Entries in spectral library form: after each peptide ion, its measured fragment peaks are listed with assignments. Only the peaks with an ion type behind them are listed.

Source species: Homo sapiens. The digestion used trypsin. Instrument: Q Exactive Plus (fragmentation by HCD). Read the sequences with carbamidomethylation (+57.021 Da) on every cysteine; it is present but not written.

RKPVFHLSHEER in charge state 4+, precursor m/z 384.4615
102.055  9 = imm(E), 110.072  100 = imm(H), 112.087  9 = imm(R-NH3), 120.081  29 = imm(F), 175.119  24 = y1
223.155  18 = int HL-CO, 251.150  20 = int HL, 268.176  4 = b2-NH3, 285.134  29 = int FH, 285.203  19 = b2
303.151  11 = y7+++, 304.161  22 = y2, 329.151  12 = y5++, 352.174  9 = y8+++, 398.219  4 = int FHL
433.204  29 = y3, 453.330  5 = a4, 454.222  25 = y7++, 481.324  9 = b4, 527.753  5 = y8++
570.266  11 = y4, 657.296  34 = y5, 770.378  26 = y6
Certainty: 99%

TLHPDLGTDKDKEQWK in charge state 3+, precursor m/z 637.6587
110.072  100 = imm(H), 129.102  24 = y1-H2O, 130.086  8 = y1-NH3, 147.113  12 = y1, 159.091  6 = imm(W)
187.144  33 = a2, 213.087  13 = int PD, 215.139  4 = b2, 235.119  13 = int HP, 251.150  5 = int LH
326.171  4 = int PDL, 333.192  11 = y2, 334.187  11 = b3-H2O, 352.198  45 = b3, 444.226  4 = y3-NH3
461.250  4 = y3, 481.262  8 = y7++, 520.593  4 = y13+++, 566.281  34 = y14+++, 590.293  4 = y4
599.268  5 = int PDLGTD, 665.343  4 = y11-H2O++, 674.348  20 = y11++, 731.861  7 = y12++, 771.381  13 = y13-H2O++
780.387  69 = y13++, 833.412  9 = y6, 839.911  7 = y14-H2O++, 848.916  10 = y14++, 961.510  5 = y7
1234.609  4 = y10
Certainty: 99%

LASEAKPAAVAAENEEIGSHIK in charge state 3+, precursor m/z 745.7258
102.056  32 = imm(E), 110.072  36 = imm(H), 129.102  100 = y1-H2O, 130.086  34 = y1-NH3, 147.113  55 = y1
157.133  70 = a2, 185.128  59 = b2, 200.139  23 = int AK, 240.135  27 = int PAA, 244.093  27 = int EN
260.197  27 = y2, 339.202  25 = int PAAV, 397.254  26 = y3, 469.769  27 = b10++, 472.239  22 = b5
484.285  26 = y4, 505.291  29 = b11++, 541.308  88 = y5, 654.395  61 = y6, 783.433  73 = y7
839.462  80 = b9, 912.471  47 = y8, 938.534  53 = b10, 1009.569  44 = b11, 1026.522  85 = y9
1155.553  31 = y10, 1226.609  38 = y11, 1297.617  29 = y12
Certainty: 99%

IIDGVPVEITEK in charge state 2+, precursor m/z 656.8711
129.102  4 = y1-H2O, 147.113  4 = y1, 169.133  6 = int VP-CO, 173.056  2 = int DG, 197.128  8 = int VP
199.180  85 = a2, 227.175  22 = b2, 229.118  3 = int ID, 272.124  23 = int DGV, 276.155  2 = y2
286.139  13 = int IDG, 326.171  28 = int PVE, 342.202  6 = b3, 377.202  15 = y3, 385.208  22 = int IDGV
399.223  14 = b4, 408.229  5 = y7++, 439.255  13 = int PVEI, 490.287  13 = y4, 540.303  6 = int PVEIT
619.329  11 = y5, 669.345  5 = int PVEITE, 797.439  4 = y7-H2O, 815.449  100 = y7, 914.520  2 = y8
971.539  13 = y9, 1086.566  40 = y10, 1199.656  5 = y11
Certainty: 99%